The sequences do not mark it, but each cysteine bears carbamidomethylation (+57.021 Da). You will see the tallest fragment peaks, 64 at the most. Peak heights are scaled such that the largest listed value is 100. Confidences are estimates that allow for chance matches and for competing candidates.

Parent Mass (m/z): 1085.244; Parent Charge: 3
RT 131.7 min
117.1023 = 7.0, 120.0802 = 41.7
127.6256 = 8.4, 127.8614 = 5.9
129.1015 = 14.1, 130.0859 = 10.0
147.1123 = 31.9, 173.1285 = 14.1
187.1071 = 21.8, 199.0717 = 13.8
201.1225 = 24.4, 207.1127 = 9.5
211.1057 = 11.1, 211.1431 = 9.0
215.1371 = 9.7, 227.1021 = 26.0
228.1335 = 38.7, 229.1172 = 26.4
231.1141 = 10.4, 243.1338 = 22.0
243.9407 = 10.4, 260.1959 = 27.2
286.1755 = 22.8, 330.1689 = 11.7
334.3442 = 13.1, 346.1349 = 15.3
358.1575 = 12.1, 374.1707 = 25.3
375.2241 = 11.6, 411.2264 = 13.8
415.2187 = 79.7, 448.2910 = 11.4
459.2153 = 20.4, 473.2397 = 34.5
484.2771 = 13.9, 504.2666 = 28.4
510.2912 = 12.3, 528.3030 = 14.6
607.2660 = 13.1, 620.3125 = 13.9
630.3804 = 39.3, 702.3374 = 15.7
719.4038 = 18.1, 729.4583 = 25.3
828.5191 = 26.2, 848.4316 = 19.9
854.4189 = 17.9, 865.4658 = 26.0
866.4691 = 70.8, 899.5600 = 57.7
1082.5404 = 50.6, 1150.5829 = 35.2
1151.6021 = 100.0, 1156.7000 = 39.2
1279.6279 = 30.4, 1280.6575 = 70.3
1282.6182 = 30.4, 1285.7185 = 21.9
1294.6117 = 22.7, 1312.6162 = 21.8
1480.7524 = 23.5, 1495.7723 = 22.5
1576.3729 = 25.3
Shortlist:
1. SVVEIPSPVSGTVEEVMVEEGTVAVVGDVIVK, probable
Chemical formula: C143H241N33O50S; Neutral mass: 3252.710 Da
Fragment assignments:
117.1023 = 7.0 "unknown", 120.0802 = 41.7 "unknown"
127.6256 = 8.4 "unknown", 127.8614 = 5.9 "unknown"
129.1015 = 14.1 "y1-H2O", 130.0859 = 10.0 "y1-NH3"
147.1123 = 31.9 "y1", 173.1285 = 14.1 "unknown"
187.1071 = 21.8 "b2", 199.0717 = 13.8 "unknown"
201.1225 = 24.4 "unknown", 207.1127 = 9.5 "unknown"
211.1057 = 11.1 "unknown", 211.1431 = 9.0 "unknown"
215.1371 = 9.7 "unknown", 227.1021 = 26.0 "unknown"
228.1335 = 38.7 "unknown", 229.1172 = 26.4 "unknown"
231.1141 = 10.4 "unknown", 243.1338 = 22.0 "unknown"
243.9407 = 10.4 "unknown", 260.1959 = 27.2 "unknown"
286.1755 = 22.8 "b3", 330.1689 = 11.7 "unknown"
334.3442 = 13.1 "unknown", 346.1349 = 15.3 "unknown"
358.1575 = 12.1 "unknown", 374.1707 = 25.3 "unknown"
375.2241 = 11.6 "unknown", 411.2264 = 13.8 "unknown"
415.2187 = 79.7 "b4", 448.2910 = 11.4 "unknown"
459.2153 = 20.4 "unknown", 473.2397 = 34.5 "unknown"
484.2771 = 13.9 "unknown", 504.2666 = 28.4 "unknown"
510.2912 = 12.3 "b5-H2O", 528.3030 = 14.6 "b5"
607.2660 = 13.1 "unknown", 620.3125 = 13.9 "unknown"
630.3804 = 39.3 "y6", 702.3374 = 15.7 "unknown"
719.4038 = 18.1 "unknown", 729.4583 = 25.3 "y7"
828.5191 = 26.2 "y8", 848.4316 = 19.9 "unknown"
854.4189 = 17.9 "unknown", 865.4658 = 26.0 "unknown"
866.4691 = 70.8 "unknown", 899.5600 = 57.7 "y9"
1082.5404 = 50.6 "unknown", 1150.5829 = 35.2 "unknown"
1151.6021 = 100.0 "unknown", 1156.7000 = 39.2 "y12"
1279.6279 = 30.4 "unknown", 1280.6575 = 70.3 "unknown"
1282.6182 = 30.4 "unknown", 1285.7185 = 21.9 "y13"
1294.6117 = 22.7 "unknown", 1312.6162 = 21.8 "unknown"
1480.7524 = 23.5 "unknown", 1495.7723 = 22.5 "unknown"
1576.3729 = 25.3 "unknown"

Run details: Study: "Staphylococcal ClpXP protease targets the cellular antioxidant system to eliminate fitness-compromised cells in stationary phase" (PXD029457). The sample comes from Staphylococcus aureus. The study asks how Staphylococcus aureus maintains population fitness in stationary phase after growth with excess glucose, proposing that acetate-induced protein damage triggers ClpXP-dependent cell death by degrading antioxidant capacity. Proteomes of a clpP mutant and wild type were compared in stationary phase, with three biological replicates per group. Digestion enzyme: trypsin. Measured on Orbitrap Fusion Lumos.